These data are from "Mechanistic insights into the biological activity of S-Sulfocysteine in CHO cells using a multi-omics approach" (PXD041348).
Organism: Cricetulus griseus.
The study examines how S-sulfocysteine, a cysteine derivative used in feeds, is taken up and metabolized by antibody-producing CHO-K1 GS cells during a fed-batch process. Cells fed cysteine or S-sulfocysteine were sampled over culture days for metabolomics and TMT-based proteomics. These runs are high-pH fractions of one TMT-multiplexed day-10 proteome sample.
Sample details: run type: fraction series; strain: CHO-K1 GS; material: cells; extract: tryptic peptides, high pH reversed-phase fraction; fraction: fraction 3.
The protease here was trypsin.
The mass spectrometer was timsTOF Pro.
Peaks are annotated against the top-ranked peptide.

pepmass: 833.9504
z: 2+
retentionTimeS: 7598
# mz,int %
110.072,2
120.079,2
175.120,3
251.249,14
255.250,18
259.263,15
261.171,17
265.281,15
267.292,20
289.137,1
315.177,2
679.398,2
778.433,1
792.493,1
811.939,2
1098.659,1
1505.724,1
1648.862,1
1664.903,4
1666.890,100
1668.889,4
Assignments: 1666.890 = precursor | 175.120 = y1 | 778.433 = b4
Candidate peptides:
  (tmtpro)-C(cam)LTVVQNLMER, probability 60%
  something else, probability 40%
Measured neutral mass: 1665.886 Da